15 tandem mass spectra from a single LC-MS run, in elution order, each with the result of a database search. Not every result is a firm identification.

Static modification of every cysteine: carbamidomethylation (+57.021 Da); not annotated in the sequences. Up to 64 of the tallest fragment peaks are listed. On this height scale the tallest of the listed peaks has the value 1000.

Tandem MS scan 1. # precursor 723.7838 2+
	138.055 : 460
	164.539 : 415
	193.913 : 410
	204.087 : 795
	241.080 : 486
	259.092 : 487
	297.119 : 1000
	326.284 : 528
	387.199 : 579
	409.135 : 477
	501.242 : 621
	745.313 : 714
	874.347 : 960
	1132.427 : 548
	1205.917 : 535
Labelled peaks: 241.080: internal-EE-H2O | 259.092: internal-EE | 297.119: b3-H2O | 387.199: y3 | 501.242: y4 | 745.313: y6 | 874.347: y7 | 1132.427: y9
Shortlist: {"EGQEEEEDNPDR": "very likely, 90%"}
Modifications: none
Mass error: -0.8 ppm
Bond coverage: 5 of 11

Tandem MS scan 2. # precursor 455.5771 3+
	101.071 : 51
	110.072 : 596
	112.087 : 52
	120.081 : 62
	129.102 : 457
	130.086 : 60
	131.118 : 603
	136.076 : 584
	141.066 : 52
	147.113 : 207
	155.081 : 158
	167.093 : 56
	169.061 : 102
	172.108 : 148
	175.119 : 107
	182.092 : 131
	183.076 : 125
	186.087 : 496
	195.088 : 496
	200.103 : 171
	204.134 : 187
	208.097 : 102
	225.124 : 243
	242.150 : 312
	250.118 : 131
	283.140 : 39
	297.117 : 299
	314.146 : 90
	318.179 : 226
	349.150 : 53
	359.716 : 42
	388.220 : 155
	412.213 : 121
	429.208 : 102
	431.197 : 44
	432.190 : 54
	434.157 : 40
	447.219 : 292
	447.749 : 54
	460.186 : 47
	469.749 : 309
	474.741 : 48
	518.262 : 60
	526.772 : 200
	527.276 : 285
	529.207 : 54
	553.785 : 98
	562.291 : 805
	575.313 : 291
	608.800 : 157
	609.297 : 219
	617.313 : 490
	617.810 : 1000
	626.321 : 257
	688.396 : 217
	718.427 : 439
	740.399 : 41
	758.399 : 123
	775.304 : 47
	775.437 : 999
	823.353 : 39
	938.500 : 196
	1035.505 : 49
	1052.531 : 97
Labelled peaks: 101.071: imm Q | 129.102: y1-H2O | 130.086: y1-NH3 | 136.076: imm Y | 147.113: y1 | 172.108: internal-QA-CO | 186.087: internal-AN | 200.103: internal-QA | 204.134: y2 | 225.124: b2-NH3 | 242.150: b2 | 314.146: internal-QAN | 318.179: y3 | 349.150: internal-ANY | 388.220: y7++ | 429.208: y4-H2O | 447.219: y4 | 469.749: y8++ | 518.262: y9-NH3++ | 526.772: y9++ | 553.785: y10-NH3++ | 562.291: y10++ | 575.313: y5 | 617.313: y11-H2O++ | 617.810: y11-NH3++ | 626.321: y11++ | 688.396: y6 | 758.399: y7-NH3 | 775.437: y7 | 938.500: y8 | 1035.505: y9-NH3 | 1052.531: y9
Shortlist: {"IQANYSLKENGK": "near certain, 99%"}
Modifications: none
Mass error: -0.1 ppm
Bond coverage: 11 of 11
Source protein: Apolipoprotein D (APOD, F7FST1)

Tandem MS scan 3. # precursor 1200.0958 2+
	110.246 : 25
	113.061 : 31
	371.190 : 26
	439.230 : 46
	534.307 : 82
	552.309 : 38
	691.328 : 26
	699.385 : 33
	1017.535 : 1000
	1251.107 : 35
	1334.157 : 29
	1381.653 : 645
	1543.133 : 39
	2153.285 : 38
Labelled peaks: none
Shortlist: no reliable match

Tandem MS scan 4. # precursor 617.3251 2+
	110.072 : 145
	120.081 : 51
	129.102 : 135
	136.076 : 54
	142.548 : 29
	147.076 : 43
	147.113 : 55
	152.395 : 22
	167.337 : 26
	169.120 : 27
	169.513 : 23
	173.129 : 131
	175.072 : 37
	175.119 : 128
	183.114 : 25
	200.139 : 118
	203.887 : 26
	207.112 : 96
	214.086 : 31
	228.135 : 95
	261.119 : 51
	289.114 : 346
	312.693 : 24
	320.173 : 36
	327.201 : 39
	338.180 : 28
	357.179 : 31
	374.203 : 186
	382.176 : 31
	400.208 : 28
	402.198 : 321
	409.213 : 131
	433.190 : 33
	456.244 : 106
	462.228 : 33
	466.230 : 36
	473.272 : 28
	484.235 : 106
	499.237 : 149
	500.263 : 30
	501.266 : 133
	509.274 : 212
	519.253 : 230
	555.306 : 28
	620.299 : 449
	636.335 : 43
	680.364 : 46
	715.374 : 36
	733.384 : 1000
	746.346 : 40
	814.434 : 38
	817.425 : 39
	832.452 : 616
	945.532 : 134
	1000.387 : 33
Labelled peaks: 147.076: a2 | 175.072: b2 | 175.119: y1 | 200.139: internal-NL-CO | 228.135: internal-NL | 261.119: a3 | 289.114: b3 | 327.201: internal-NLV | 374.203: a4 | 402.198: b4 | 462.228: y4 | 473.272: y9++ | 484.235: b5-NH3 | 501.266: b5 | 519.253: y5 | 620.299: y6 | 715.374: y7-H2O | 733.384: y7 | 814.434: y8-H2O | 832.452: y8 | 945.532: y9
Shortlist: {"SSNLVLTGSAER": "near certain, 99%"}
Modifications: none
Mass error: -0.4 ppm
Bond coverage: 8 of 11

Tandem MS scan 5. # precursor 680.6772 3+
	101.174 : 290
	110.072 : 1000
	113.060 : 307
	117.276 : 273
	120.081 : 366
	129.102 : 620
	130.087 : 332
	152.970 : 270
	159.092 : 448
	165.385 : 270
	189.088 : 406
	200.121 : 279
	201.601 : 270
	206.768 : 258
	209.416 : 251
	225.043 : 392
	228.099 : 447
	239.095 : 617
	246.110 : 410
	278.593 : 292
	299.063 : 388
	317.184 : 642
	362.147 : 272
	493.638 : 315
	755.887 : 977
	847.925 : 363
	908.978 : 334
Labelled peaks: 110.072: imm H | 189.088: b2 | 228.099: b3-H2O | 246.110: b3 | 755.887: y15++ | 847.925: y17++
Shortlist: {"TSGVPSPGTHTLATVTGNGER selected as M+1": "toss-up, 60%"}

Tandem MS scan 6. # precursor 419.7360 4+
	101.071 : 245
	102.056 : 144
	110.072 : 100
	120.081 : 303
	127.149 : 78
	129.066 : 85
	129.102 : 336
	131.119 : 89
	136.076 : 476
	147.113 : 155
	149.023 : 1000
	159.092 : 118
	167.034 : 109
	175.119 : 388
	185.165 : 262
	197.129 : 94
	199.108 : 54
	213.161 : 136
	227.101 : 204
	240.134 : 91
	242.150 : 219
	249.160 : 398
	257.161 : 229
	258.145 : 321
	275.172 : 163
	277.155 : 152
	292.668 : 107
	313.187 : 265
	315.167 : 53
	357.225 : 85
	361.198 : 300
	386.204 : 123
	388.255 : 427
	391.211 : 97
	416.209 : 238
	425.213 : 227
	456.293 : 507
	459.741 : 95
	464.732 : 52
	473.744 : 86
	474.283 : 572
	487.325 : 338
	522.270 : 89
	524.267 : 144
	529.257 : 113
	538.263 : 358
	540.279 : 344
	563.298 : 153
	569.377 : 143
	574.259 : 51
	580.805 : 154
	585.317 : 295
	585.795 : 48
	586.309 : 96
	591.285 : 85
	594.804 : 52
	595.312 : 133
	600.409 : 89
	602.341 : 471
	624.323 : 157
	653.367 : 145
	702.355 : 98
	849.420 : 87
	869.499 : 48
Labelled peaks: 101.071: imm Q | 102.056: imm E | 120.081: imm F | 129.102: y1-H2O | 147.113: y1 | 257.161: y2-H2O | 258.145: y2-NH3 | 275.172: y2 | 388.255: y3 | 416.209: b8-H2O++ | 425.213: b8++ | 464.732: b9-H2O++ | 473.744: b9++ | 487.325: y4 | 529.257: b10-H2O++ | 538.263: b10++ | 574.259: b6 | 585.795: b11-H2O++ | 594.804: b11++ | 595.312: b11++ isotope | 600.409: y5 | 702.355: b7 | 849.420: b8
Shortlist: {"SRGDGTKFPELVIQK selected as M+1": "near certain, 99%"}
Modifications: none
Bond coverage: 9 of 14
Source protein: Protocadherin-17 (PCDH17, F6XGK9)

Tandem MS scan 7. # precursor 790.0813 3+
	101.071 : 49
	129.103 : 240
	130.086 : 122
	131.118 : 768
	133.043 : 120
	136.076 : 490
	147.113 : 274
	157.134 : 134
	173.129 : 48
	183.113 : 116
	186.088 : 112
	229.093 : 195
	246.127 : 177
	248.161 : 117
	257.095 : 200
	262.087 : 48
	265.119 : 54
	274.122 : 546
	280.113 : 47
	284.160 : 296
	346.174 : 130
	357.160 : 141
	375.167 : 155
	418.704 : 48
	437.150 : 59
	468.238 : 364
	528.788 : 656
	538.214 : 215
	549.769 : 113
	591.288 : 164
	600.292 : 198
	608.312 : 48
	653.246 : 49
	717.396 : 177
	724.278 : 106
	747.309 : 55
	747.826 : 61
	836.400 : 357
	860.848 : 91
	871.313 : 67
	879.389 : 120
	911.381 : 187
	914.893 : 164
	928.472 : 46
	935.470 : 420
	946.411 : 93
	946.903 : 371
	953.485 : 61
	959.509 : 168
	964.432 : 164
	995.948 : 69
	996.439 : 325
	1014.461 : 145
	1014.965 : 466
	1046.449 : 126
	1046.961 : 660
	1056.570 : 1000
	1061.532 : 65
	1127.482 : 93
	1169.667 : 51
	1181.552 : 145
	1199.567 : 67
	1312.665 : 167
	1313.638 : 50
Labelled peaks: 101.071: imm Q | 129.103: y1-H2O | 130.086: y1-NH3 | 136.076: imm Y | 147.113: y1 | 229.093: b2 | 248.161: y2 | 265.119: internal-YT | 418.704: b7++ | 468.238: b8++ | 528.788: y9++ | 549.769: b9++ | 591.288: b10-H2O++ | 600.292: b10++ | 608.312: internal-PREPQ | 836.400: b7 | 935.470: b8 | 959.509: y8 | 1056.570: y9 | 1312.665: b11
Shortlist: {"[+43.0058]-GQPREPQVYTLPPSREELTK": "long shot, 30%"}

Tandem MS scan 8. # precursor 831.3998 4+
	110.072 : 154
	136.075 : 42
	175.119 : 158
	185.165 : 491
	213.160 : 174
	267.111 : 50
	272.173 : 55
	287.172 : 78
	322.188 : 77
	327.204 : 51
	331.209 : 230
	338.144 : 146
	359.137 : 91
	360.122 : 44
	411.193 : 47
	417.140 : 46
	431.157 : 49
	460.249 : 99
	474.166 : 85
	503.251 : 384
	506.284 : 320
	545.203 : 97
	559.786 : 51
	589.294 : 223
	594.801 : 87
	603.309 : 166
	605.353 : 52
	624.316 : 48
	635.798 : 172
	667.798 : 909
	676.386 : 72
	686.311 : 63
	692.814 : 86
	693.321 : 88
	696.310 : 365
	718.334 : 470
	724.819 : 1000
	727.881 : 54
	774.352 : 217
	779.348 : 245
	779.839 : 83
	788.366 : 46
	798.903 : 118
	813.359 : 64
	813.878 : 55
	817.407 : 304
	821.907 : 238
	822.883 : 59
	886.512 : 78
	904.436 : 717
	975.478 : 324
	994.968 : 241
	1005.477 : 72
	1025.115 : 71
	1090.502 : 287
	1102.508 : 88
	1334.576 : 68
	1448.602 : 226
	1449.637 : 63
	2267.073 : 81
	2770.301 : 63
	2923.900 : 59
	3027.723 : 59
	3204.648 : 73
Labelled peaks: 110.072: imm H | 136.075: imm Y | 175.119: y1 | 272.173: y2 | 322.188: b3 | 503.251: b9++ | 506.284: y4 | 559.786: b10++ | 594.801: b11-NH3++ | 603.309: b11++ | 605.353: y5 | 676.386: y6 | 727.881: y13++ | 886.512: y8 | 994.968: y18++ | 1005.477: b9 | 1102.508: y20++
Shortlist: {"AIHVHQFGDLSQGCESTGPHYNPLAVPHPR selected as M+1": "toss-up, 55%", "AIHVHQFGDLSQ[+0.9840]GCESTGPHYNPLAVPHPR": "long shot, 30%"}
Source protein: Superoxide dismutase [Cu-Zn] (SOD3, H9FYU6)

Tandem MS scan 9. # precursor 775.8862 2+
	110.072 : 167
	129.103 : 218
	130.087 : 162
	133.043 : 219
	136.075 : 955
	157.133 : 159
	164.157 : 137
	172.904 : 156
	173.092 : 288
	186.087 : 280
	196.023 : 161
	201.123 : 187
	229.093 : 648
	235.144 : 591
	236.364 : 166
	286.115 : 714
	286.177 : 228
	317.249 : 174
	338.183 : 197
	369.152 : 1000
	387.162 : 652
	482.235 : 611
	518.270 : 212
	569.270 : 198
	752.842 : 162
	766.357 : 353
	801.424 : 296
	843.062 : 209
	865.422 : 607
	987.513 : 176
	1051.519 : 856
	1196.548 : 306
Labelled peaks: 110.072: imm H | 129.103: y1-H2O | 130.087: y1-NH3 | 136.075: imm Y | 186.087: internal-QG | 201.123: y2-NH3 | 229.093: b2 | 286.115: b3 | 286.177: internal-SVV | 338.183: y3-NH3 | 369.152: b4-H2O | 387.162: b4 | 482.235: b5-H2O | 518.270: y4 | 569.270: b6-H2O | 766.357: y6 | 801.424: y7-CH4SO | 865.422: y7 | 1051.519: y9 | 1196.548: b11
Shortlist: {"[+43.0058]-GQGTLSVVTM[+15.9949]YHAK": "very likely, 90%"}
Modifications: carbamylation on the N-terminus and oxidation on M10
Mass error: +1.3 ppm
Bond coverage: 8 of 13

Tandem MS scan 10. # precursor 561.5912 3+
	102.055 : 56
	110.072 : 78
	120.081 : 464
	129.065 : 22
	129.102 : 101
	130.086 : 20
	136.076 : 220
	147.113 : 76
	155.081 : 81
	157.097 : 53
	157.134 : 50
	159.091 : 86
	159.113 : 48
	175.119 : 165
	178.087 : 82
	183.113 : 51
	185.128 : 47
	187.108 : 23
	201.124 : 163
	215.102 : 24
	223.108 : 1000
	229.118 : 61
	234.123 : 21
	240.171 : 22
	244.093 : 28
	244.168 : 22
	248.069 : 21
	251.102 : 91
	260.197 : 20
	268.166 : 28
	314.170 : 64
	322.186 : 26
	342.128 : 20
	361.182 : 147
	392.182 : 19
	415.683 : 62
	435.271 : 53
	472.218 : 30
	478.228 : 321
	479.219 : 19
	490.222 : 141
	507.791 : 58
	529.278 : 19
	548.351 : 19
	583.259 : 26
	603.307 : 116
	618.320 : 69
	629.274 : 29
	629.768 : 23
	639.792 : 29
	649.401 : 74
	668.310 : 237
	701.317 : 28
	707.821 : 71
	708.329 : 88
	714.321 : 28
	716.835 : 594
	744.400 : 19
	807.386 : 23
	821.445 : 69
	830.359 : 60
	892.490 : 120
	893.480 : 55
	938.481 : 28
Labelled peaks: 102.055: imm E | 136.076: imm Y | 155.081: internal-PG | 175.119: y1 | 201.124: internal-DL-CO | 223.108: a2 | 229.118: internal-DL | 251.102: b2 | 268.166: internal-PGI | 361.182: y3 | 472.218: y4-H2O | 478.228: y13+++ | 490.222: y4 | 583.259: y10++ | 603.307: y5 | 639.792: y11++ | 668.310: y12++ | 701.317: y6-NH3 | 707.821: y13-H2O++ | 708.329: y13-NH3++ | 716.835: y13++
Shortlist: {"SYPGIQAPEDLEGER and a sodium ion in place of a proton (+21.982 Da), position not fixed by the fragments": "very likely, 90%"}

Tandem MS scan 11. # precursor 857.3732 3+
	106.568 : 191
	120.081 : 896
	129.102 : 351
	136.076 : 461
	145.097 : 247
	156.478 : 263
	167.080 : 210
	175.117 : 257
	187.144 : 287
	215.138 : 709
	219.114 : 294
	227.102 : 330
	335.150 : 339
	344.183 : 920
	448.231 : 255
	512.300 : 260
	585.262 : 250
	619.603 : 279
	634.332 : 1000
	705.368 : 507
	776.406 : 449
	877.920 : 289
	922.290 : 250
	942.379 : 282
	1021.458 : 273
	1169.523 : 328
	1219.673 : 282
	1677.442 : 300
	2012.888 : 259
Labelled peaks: 120.081: imm F | 175.117: y1 | 335.150: y2 | 344.183: y6-H2O++ | 448.231: y3 | 634.332: y5 | 705.368: y6 | 776.406: y7
Shortlist: {"HGDTWGSVCDSDFSLEAASVLCR selected as M+1": "very likely, 90%"}
Modifications: only the fixed ones
Bond coverage: 6 of 22

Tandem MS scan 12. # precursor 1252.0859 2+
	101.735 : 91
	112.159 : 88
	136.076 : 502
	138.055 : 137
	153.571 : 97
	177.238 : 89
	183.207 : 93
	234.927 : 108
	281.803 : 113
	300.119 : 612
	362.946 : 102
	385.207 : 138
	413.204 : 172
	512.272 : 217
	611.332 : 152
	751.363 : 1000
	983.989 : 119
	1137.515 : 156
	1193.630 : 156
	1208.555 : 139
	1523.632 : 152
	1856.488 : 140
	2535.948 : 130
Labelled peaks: 136.076: imm Y | 300.119: internal-PSD | 413.204: internal-PSDI | 512.272: internal-PSDIV | 751.363: y6 | 1137.515: y10 | 1208.555: y11
Shortlist: {"GFYPSDIVVEWASNGQPENTYK selected as M+2": "toss-up, 60%"}

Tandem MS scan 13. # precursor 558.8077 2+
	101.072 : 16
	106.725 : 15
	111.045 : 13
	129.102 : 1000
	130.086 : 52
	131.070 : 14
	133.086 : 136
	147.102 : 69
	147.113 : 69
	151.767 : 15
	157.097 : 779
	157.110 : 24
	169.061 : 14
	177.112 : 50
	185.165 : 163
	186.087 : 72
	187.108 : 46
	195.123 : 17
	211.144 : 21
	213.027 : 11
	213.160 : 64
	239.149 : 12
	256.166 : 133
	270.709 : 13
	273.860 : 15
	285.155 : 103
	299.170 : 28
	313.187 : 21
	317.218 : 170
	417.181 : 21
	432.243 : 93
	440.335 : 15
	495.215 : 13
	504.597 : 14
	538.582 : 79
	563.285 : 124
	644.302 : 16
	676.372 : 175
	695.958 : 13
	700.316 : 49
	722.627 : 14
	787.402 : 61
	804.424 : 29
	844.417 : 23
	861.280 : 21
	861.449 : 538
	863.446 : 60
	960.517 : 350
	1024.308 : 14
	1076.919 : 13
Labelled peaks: 101.072: imm Q | 129.102: a1 | 130.086: y1-NH3 | 147.113: y1 | 157.097: b1 | 186.087: internal-GQ | 256.166: b2 | 285.155: internal-VGQ | 299.170: internal-GQL | 313.187: b3 | 317.218: y3 | 417.181: internal-LMDG | 432.243: y4 | 563.285: y5 | 676.372: y6 | 787.402: y7-NH3 | 804.424: y7 | 844.417: y8-NH3 | 861.449: y8 | 960.517: y9
Shortlist: {"[+43.0058]-IVGQLMDGLK": "very likely, 85%"}
Modifications: carbamylation on the N-terminus
Mass error: -0.0 ppm
Bond coverage: 8 of 9
Source protein: Autotaxin (ENPP2, F6YGP1)

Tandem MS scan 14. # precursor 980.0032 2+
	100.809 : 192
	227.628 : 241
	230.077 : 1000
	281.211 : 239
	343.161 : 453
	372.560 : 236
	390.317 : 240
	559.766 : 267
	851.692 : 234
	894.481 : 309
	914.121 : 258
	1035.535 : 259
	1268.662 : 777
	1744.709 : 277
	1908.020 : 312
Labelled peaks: 230.077: b2 | 343.161: b3 | 1268.662: y12
Shortlist: {"DNIFLSPLSVSTAFAM[+15.9949]TK selected as M+1": "toss-up, 55%", "DNIFLSP[+15.9949]LSVSTAFAMTK selected as M+1": "long shot, 5%"}

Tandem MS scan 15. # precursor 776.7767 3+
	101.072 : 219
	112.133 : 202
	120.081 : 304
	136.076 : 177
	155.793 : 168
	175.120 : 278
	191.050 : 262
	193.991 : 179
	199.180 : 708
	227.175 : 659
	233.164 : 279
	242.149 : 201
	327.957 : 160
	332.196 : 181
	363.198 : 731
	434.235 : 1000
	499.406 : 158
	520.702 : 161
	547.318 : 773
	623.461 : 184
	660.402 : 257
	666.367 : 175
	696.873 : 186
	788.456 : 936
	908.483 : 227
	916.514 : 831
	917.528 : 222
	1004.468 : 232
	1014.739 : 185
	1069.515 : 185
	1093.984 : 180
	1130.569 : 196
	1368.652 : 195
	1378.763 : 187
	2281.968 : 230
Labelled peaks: 101.072: imm Q | 175.120: y1 | 199.180: a2 | 227.175: b2 | 242.149: internal-QI | 363.198: y3 | 434.235: y4 | 547.318: y5 | 660.402: y6 | 788.456: y7 | 916.514: y8
Shortlist: {"LLTPITTLTSEQIQQLLASTR selected as M+1": "very likely, 90%"}
Modifications: none
Bond coverage: 8 of 20

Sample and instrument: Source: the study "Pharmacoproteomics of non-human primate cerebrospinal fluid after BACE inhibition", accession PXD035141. In terms of species, the sample is from Macaca mulatta. Experimental condition: material: cerebrospinal fluid. Proteins were subjected to digestion with trypsin. Recorded with HCD fragmentation (instrument: Q Exactive).